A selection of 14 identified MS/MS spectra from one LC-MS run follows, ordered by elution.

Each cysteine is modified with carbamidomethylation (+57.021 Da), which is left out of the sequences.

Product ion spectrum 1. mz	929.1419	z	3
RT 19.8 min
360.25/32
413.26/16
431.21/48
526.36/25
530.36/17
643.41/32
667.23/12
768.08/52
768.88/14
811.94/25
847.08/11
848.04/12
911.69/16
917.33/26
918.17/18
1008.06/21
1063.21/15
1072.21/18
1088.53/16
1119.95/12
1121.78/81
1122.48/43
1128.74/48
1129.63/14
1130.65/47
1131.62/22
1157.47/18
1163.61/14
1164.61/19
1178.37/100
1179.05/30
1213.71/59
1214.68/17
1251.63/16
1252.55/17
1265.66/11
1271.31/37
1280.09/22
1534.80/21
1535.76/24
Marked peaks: y3 +GQR 360.25, y4 +A 431.21, y5 +V 530.36, y6 +L 643.41, y10 1088.53, y11 +Y 1251.63, y15 2+ 811.94, y20 2+ 1130.65, y23 2+ +GEI 1280.09, b4 413.26, b5 +I 526.36, b10 1163.61, b14 1534.80, b14 2+ 768.08, b19 2+ 1072.21, b20 2+ +L 1128.74, b21 2+ +V 1178.37, b22 2+ +A 1213.71, y20-H2O 2+ 1121.78, y23-H2O 2+ 1271.31, b19-H2O 2+ 1063.21, b14 isotope 1535.76
Leading candidate: IIGEIPYDYVTGNVYTNTELVAGQR
Reliability: fairly confident, 90%

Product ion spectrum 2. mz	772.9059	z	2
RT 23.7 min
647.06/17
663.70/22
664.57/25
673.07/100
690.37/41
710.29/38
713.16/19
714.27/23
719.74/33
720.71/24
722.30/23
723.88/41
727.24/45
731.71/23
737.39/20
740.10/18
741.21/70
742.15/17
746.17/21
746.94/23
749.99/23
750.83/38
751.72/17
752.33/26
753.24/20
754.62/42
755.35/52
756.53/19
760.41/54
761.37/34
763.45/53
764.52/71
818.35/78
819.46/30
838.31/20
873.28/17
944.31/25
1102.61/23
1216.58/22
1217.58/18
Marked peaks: y8 690.37, y9 +A 761.37, y10 +G 818.35, y13 +GNI 1102.61, y14 +N 1216.58, y15 2+ +Q 673.07, b7 727.24, b7-NH3 710.29, b9-NH3 838.31, y10 isotope 819.46, y14 isotope 1217.58
Leading candidate: SIQNGNIGAGTGATVGK
Reliability: fairly confident, 90%

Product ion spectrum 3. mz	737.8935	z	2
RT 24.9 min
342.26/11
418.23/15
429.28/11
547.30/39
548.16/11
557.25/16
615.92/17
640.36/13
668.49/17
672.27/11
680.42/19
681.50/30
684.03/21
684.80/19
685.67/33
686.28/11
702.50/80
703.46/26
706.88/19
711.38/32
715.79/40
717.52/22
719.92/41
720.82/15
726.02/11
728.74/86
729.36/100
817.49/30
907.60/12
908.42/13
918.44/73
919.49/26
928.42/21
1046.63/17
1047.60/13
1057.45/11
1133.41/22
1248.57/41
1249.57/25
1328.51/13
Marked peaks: y4 418.23, y5 +E 547.30, y8 +NGV 817.49, y9 +T 918.44, y10 +Q 1046.63, y11 +S 1133.41, y12 +D 1248.57, y13 2+ +L 681.50, b3 +ILD 342.26, b4 +S 429.28, b5 +Q 557.25, b9 928.42, b10 +E 1057.45, b13 +ATV 1328.51, y7-NH3 686.28, y12-H2O 2+ 615.92, b6-H2O 640.36, parent-H2O 2+ 728.74, y5 isotope 548.16, y9 isotope 919.49, y10 isotope 1047.60, y12 isotope 1249.57
Leading candidate: ILDSQTNGVEATVK
Reliability: confident, 99%

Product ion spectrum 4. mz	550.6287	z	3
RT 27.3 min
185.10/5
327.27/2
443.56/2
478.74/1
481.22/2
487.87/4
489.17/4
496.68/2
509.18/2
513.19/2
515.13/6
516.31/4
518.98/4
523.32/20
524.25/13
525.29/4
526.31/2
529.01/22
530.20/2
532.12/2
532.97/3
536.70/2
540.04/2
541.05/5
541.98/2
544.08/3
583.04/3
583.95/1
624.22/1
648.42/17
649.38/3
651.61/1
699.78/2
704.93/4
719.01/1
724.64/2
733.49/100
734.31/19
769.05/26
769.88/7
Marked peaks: y10 2+ 583.04, y11 2+ +M 648.42, y12 2+ +L 704.93, y13 2+ +G 733.49, y14 2+ +A 769.05, b2 +IA 185.10
Leading candidate: IAGLMDQVNVGYNKK
Reliability: fairly confident, 90%

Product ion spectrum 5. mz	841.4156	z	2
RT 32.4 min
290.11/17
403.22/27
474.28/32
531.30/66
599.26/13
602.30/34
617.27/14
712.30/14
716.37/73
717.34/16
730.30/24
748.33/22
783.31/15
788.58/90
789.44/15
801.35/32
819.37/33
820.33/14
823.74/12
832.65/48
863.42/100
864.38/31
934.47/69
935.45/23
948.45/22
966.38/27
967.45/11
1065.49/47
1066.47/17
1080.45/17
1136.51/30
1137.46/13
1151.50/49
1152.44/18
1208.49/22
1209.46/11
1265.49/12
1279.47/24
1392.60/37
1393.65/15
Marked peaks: y2 +DR 290.11, y3 +I 403.22, y4 +A 474.28, y5 +G 531.30, y6 +A 602.30, y7 +N 716.37, y8 +F 863.42, y9 +A 934.47, y10 +M 1065.49, y11 +A 1136.51, y12 +E 1265.49, b6 617.27, b7 +M 748.33, b8 +A 819.37, b9 +F 966.38, b10 +N 1080.45, b11 +A 1151.50, b12 +G 1208.49, b13 +A 1279.47, b14 +I 1392.60, b6-H2O 599.26, b7-H2O 730.30, b8-H2O 801.35, b9-H2O 948.45, parent-H2O 2+ 832.65, y7 isotope 717.34, b8 isotope 820.33, y8 isotope 864.38, y9 isotope 935.45, b9 isotope 967.45, y10 isotope 1066.47, y11 isotope 1137.46, b11 isotope 1152.44, b12 isotope 1209.46, b14 isotope 1393.65
Leading candidate: TTLTEAMAFNAGAIDR
Reliability: confident, 99%

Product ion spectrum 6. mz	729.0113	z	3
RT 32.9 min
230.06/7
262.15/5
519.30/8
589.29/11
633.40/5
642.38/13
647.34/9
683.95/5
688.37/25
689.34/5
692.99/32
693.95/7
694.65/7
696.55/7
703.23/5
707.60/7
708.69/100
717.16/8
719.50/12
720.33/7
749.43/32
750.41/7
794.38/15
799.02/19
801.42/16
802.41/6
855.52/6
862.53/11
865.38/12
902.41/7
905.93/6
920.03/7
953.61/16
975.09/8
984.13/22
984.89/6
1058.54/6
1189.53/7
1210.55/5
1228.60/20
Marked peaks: y2 +DK 262.15, y5 +GSI 519.30, y6 +Q 647.34, y7 +M(ox) 794.38, y8 +A 865.38, y12 2+ 642.38, y13 2+ +T 692.99, y14 2+ +L 749.43, y15 2+ +V 799.02, y16 2+ +I 855.52, y17 2+ +E 920.03, y19 2+ +GA 984.13, b6 589.29, b7 +V 688.37, b8 +L 801.42, b9 +T 902.41, b12 +DGD 1189.53, b14 2+ +MA 696.55, b17 2+ +M(ox)QG 862.53, b18 2+ +S 905.93, y12-H2O 2+ 633.40, y13-H2O 2+ 683.95, y19-H2O 2+ 975.09, b19-H2O 2+ 953.61, b7 isotope 689.34, b8 isotope 802.41
Leading candidate: AFGAEIVLTDGDMAM(ox)QGSIDK
Reliability: confident, 99%

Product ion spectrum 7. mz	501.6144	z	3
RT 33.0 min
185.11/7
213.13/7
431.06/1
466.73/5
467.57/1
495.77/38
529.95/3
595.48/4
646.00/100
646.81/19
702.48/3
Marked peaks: y9 2+ 529.95, y10 2+ +M 595.48, y11 2+ +T 646.00, y12 2+ +I 702.48, b2 +VI 213.13, a2 185.11, parent-H2O 3+ 495.77
Leading candidate: VITMAELEEAIKR
Reliability: fairly confident, 90%

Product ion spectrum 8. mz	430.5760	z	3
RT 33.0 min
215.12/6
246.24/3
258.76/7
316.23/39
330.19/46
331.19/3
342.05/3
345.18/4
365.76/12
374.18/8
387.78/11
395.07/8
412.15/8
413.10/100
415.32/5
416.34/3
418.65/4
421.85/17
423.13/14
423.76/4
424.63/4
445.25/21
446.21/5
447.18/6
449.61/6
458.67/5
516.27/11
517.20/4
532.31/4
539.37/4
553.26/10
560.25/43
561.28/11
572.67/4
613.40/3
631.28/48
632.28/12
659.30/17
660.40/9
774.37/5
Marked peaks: y2 +VK 246.24, y3 +Q 374.18, y4 +A 445.25, y5 +A 516.27, y5 2+ 258.76, y6 +D 631.28, y6 2+ 316.23, y7 2+ +V 365.76, y10 2+ +DFL 553.26, b4 447.18, b5 +L 560.25, b6 +V 659.30, b6 2+ 330.19, b7 +D 774.37, b7 2+ 387.78, b8 2+ +A 423.13, b9 2+ +A 458.67, a5 532.31, y4 isotope 446.21, y5 isotope 517.20, b5 isotope 561.28, y6 isotope 632.28, b6 isotope 660.40
Leading candidate: AIDFLVDAAQVK
Reliability: confident, 99%

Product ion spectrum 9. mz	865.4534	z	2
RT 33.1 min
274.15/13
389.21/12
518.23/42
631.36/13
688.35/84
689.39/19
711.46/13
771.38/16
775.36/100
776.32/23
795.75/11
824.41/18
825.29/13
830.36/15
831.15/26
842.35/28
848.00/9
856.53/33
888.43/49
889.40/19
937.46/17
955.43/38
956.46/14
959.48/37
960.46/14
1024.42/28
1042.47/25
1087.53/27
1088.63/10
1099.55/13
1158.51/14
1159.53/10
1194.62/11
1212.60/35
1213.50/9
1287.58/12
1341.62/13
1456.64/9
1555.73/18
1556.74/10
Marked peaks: y2 +VR 274.15, y3 +D 389.21, y4 +E 518.23, y5 +I 631.36, y6 +G 688.35, y7 +S 775.36, y8 +L 888.43, y9 +A 959.48, y10 +Q 1087.53, y11 +A 1158.51, y12 +E 1287.58, b7 771.38, b8 +A 842.35, b9 +L 955.43, b10 +S 1042.47, b11 +G 1099.55, b12 +I 1212.60, b13 +E 1341.62, b14 +D 1456.64, b15 +V 1555.73, b8-H2O 824.41, b9-H2O 937.46, b10-H2O 1024.42, b12-H2O 1194.62, parent-H2O 2+ 856.53, y6 isotope 689.39, y7 isotope 776.32, y8 isotope 889.40, b9 isotope 956.46, y9 isotope 960.46, y10 isotope 1088.63, y11 isotope 1159.53, b12 isotope 1213.50, b15 isotope 1556.74
Leading candidate: ISIEEAQALSGIEDVR
Reliability: confident, 99%

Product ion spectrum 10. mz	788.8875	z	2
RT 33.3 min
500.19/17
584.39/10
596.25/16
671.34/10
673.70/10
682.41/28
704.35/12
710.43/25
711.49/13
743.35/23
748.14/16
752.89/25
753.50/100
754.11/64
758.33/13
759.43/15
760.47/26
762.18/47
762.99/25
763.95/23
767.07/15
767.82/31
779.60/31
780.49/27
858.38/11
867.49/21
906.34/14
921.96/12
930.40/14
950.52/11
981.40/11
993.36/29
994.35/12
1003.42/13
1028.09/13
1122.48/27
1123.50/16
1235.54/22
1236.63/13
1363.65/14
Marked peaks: y5 596.25, y6 +F 743.35, y7 +Y 906.34, y8 +S 993.36, y9 +E 1122.48, y10 +L 1235.54, y11 +Q 1363.65, y11 2+ 682.41, b5 584.39, b6 +S 671.34, b8 +YF 981.40, parent-H2O 2+ 779.60, y8 isotope 994.35, y9 isotope 1123.50, y10 isotope 1236.63
Leading candidate: NVQLESYFFNTSK
Reliability: confident, 99%

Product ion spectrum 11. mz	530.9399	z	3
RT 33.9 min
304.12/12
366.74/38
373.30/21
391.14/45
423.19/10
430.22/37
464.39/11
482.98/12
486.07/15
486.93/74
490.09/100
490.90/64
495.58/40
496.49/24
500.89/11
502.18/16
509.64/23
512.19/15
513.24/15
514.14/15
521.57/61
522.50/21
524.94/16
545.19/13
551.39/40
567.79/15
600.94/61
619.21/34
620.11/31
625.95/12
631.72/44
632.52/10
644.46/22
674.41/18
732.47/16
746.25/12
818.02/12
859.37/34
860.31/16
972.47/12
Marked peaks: y2 +ER 304.12, y3 +S 391.14, y4 +V 490.09, y5 +E 619.21, y6 +I 732.47, y6 2+ 366.74, y7 2+ +L 423.19, y11 2+ 674.41, b6 746.25, b7 +L 859.37, b7 2+ 430.22, b8 +I 972.47, b8 2+ 486.93, b9 2+ +E 551.39, b10 2+ +V 600.94, b11 2+ +S 644.46, parent-H2O 3+ 524.94, b7 isotope 860.31
Leading candidate: NEEYPLLIEVSER
Reliability: confident, 99%

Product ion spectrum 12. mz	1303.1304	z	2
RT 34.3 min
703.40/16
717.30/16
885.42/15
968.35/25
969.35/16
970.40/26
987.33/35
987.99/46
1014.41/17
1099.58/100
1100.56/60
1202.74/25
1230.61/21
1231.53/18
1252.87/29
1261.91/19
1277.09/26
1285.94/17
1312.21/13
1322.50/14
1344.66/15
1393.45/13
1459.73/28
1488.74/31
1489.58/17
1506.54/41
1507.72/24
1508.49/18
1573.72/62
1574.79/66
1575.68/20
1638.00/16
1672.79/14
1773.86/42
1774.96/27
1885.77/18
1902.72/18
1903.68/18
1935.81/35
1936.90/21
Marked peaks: y7 717.30, y11 1099.58, y12 +M 1230.61, y13 +N 1344.66, y14 +D 1459.73, y15 +N 1573.72, y16 +V 1672.79, y17 +T 1773.86, b7 703.40, b14 1506.54, y18-NH3 1885.77, b10-H2O 1014.41, y11 isotope 1100.56, y12 isotope 1231.53, b14 isotope 1507.72, y15 isotope 1574.79, y17 isotope 1774.96
Leading candidate: VSCVSAVETVNDNMPDGIDAAILSK
Reliability: fairly confident, 90%

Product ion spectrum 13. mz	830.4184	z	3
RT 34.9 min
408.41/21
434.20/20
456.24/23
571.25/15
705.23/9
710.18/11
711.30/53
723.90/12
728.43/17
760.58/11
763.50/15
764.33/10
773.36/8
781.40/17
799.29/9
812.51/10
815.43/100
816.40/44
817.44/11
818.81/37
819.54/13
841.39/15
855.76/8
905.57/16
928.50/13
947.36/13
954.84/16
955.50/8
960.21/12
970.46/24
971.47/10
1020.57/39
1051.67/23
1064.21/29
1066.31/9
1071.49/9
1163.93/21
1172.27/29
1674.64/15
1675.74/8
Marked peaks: y4 456.24, y5 +D 571.25, y7 +PF 815.43, y7 2+ 408.41, y8 +L 928.50, y14 2+ 760.58, b7 728.43, b8 +L 841.39, b9 +E 970.46, b10 +T 1071.49, b14 2+ 723.90, b15 2+ +D 781.40, b16 +L 1674.64, b18 2+ +PF 960.21, b20 2+ +DP 1066.31, b22 2+ +IV 1172.27, b7-NH3 711.30, y13 2+ or b7-H2O 710.18, y7 isotope 816.40, b9 isotope 971.47, b16 isotope 1675.74
Leading candidate: EQAASQILETSSNSDLPFDPIVK
Reliability: fairly confident, 90%

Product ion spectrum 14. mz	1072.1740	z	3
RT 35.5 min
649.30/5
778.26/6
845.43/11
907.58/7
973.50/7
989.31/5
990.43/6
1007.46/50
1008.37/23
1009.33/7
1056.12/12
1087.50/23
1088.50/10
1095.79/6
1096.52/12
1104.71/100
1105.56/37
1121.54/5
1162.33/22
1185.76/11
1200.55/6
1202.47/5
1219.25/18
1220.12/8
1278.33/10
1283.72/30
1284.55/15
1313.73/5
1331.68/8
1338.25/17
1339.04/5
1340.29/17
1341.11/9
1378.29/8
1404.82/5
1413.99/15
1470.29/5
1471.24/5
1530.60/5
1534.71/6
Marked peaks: y8 845.43, y9 +Q 973.50, y10 +N 1087.50, y11 +L 1200.55, y16 2+ 907.58, y19 2+ +PEA 1056.12, y20 2+ +P 1104.71, y21 2+ +D 1162.33, y22 2+ +N 1219.25, y23 2+ +E 1283.72, y24 2+ +I 1340.29, b6 649.30, b14 1530.60, b20 2+ 1121.54, b21 2+ +Q 1185.76, b23 2+ +NA 1278.33, b24 2+ +A 1313.73, b25 2+ +E 1378.29, b27 2+ +AL 1470.29, b28 2+ +E 1534.71, b9-NH3 990.43, b9 or y18 2+ 1007.46, y25 2+ or b26 2+ 1413.99, y10 isotope 1088.50
Leading candidate: STEAFIENDPPEAEELNQLNQNAAEALEK
Reliability: fairly confident, 90%

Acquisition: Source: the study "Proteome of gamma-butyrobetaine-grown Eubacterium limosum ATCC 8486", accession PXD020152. Sample species: Eubacterium limosum. Sample conditions: strain: ATCC 8486; genome: CP019962.1; material: cells; treatment: gamma-butyrobetaine as growth substrate; dose: 50 mM; medium: defined anaerobic low salt medium. Proteins were digested with trypsin. The data come from Orbitrap Fusion. Fragments were measured at unit resolution, so match them within 0.5 m/z.